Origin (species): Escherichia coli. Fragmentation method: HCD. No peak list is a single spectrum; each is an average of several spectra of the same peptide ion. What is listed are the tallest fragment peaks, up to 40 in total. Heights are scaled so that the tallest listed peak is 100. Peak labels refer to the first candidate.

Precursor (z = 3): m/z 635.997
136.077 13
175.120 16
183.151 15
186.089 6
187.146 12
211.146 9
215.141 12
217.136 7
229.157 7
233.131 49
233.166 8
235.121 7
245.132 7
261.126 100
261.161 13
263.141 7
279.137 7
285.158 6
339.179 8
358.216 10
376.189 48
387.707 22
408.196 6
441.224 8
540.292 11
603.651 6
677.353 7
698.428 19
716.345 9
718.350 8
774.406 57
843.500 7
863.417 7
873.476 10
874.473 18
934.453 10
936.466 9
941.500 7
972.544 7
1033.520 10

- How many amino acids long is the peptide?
  Residues: 16.

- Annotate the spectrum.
  y1 +R	175.120
y3 +HE	441.224
y4 +V	540.292
y5 +H	677.353
y5++	339.179
y6 +P	774.406
y6++	387.707
y7 +V	873.476
y8 +V	972.544
y15+++	603.651
b6	716.345
b7 +F	863.417
b8 +A	934.453
b9 +V	1033.520
internal PFY	408.196
Imm-Y	136.077

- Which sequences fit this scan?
  PPPFYNFAVVPHVHER
Posterior probability: 99%